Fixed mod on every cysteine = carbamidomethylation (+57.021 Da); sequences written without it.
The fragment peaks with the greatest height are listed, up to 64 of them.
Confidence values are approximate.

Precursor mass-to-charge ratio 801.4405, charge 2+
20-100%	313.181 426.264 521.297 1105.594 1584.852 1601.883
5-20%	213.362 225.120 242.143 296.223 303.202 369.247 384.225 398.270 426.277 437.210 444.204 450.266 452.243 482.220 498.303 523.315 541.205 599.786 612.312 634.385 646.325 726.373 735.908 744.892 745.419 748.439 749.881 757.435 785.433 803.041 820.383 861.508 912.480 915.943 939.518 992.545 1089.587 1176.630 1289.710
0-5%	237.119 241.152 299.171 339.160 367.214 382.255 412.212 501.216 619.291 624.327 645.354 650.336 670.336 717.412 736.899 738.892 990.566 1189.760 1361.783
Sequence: LQALADELNLAFGVK
Confidence: 99%
Modifications: none; Chemical formula: C73H120N18O22; Mass error: -10.0 ppm; Backbone bonds with an ion: 10 of 14; Observed mass: 1600.866 Da
Labelled peaks: 313.181 [b3+]; 1601.883 [p+]; 1105.594 [y10+]; 861.508 [y8+]; 450.266 [y4+]; 744.892 [y14++]; 748.439 [y7+]; 1176.630 [y11+]; 1289.710 [y12+]; 303.202 [y3+]; 384.225 [int(QALA)]; 634.385 [y6+]; 225.120 [b2-NH3+]; 426.277 [b4+]; 735.908 [y14-H2O++]; 990.566 [y9+]; 645.354 [y12++]; 299.171 [int(NLA)]

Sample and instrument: Proteolytic enzyme: trypsin.